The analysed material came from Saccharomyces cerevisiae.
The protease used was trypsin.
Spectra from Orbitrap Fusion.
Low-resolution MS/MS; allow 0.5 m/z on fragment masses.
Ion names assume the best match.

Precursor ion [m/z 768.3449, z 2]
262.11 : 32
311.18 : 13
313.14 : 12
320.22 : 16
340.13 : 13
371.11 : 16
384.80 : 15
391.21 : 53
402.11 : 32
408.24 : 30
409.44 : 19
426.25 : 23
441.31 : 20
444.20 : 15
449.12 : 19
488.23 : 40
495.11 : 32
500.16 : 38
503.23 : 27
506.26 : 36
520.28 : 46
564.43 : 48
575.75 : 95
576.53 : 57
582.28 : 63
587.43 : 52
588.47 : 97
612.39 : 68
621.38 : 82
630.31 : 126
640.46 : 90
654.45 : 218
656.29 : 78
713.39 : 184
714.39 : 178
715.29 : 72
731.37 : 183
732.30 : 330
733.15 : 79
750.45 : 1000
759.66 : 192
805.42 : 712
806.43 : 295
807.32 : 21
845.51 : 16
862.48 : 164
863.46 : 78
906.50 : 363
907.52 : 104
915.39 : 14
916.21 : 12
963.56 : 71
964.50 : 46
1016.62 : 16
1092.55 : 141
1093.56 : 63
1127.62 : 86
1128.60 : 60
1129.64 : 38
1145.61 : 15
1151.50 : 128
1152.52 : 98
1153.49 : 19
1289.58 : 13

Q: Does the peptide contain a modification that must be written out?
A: Yes. The peptide carries the following: carbamidomethylation on E5.

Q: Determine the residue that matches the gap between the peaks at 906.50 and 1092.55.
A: Observed 186.05, residue mass 186.06, matched to glutamate (E) with carbamidomethylation.

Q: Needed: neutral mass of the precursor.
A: A neutral mass of 1534.675 Da follows from (m/z − 1.00728) × 2.

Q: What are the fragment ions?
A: {"y_2": 262.11, "y_3": 391.21, "y_4": 520.28, "y_5": 621.38, "y_7": 805.42, "y_8": 906.50, "y_9": 1092.55, "y_11++": 654.45, "b_5": 630.31, "b_6": 731.37, "b_10": 1145.61, "y_4-NH3": 503.23, "y_11-H2O": 1289.58, "b_4-H2O": 426.25, "b_5-H2O": 612.39, "b_6-H2O": 713.39, "b_10-H2O": 1127.62, "p-H2O++": 759.66, "y_7 isotope": 806.43, "y_8 isotope": 907.52, "y_9 isotope": 1093.56}

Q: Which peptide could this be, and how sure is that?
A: LDSQE[+57.0215]TPSTEESR
ID confidence: 0.90

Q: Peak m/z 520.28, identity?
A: The peak at m/z 520.28 belongs to y_4, i.e. the last 4 residues (EESR), charge 1+.

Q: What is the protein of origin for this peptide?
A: SWI/SNF complex subunit SWI3 (SWI3, P32591), residues 86 to 98.